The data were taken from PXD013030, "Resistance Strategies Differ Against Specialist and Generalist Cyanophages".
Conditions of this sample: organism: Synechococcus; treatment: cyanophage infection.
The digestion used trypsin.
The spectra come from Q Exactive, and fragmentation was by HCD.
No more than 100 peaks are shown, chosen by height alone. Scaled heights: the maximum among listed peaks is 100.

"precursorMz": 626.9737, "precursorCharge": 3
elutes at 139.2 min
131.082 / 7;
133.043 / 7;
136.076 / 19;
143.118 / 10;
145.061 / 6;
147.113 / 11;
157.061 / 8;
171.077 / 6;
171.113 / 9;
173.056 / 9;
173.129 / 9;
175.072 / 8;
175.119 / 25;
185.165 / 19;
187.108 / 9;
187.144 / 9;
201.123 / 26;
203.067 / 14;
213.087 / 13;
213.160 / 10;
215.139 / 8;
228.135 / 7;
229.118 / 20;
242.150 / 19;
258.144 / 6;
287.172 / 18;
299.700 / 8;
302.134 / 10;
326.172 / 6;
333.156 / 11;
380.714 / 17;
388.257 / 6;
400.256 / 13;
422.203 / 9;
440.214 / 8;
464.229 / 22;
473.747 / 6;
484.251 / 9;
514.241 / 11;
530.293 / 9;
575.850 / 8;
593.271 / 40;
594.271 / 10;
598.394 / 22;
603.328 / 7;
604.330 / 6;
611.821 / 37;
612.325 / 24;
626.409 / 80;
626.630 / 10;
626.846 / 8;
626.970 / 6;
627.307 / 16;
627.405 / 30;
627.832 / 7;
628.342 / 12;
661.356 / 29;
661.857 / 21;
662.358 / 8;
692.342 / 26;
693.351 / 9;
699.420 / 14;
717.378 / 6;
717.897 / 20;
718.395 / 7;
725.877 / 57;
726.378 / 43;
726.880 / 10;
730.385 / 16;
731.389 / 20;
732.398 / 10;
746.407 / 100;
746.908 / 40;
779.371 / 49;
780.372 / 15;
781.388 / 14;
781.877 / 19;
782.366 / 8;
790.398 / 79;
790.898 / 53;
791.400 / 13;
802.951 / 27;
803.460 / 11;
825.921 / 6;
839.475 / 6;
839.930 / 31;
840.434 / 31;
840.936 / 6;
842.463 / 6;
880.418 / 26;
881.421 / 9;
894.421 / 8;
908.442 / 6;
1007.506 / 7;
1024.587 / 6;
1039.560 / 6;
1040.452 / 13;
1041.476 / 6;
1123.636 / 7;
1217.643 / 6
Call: (cam)-TKLPDLNC(cam)TSVESAMR
Estimated confidence: 45%
Other candidates: TK(cam)LPDLNC(cam)TSVESAMR (prob. 25%)
Precursor neutral mass: 1877.899 Da
Ion assignments, assuming the first:
a1+ 131.082
immonium C(cam) 133.043
y1+ 175.119
b2+ 287.172
b3+ 400.256
y4+ 464.229
y5+ 593.271
y5+ iso1 594.271
p+++ 626.970
y6+ 692.342
y6+ iso1 693.351
y7+ 779.371
y7+ iso1 780.372
y8+ 880.418
y8+ iso1 881.421
y9+ 1040.452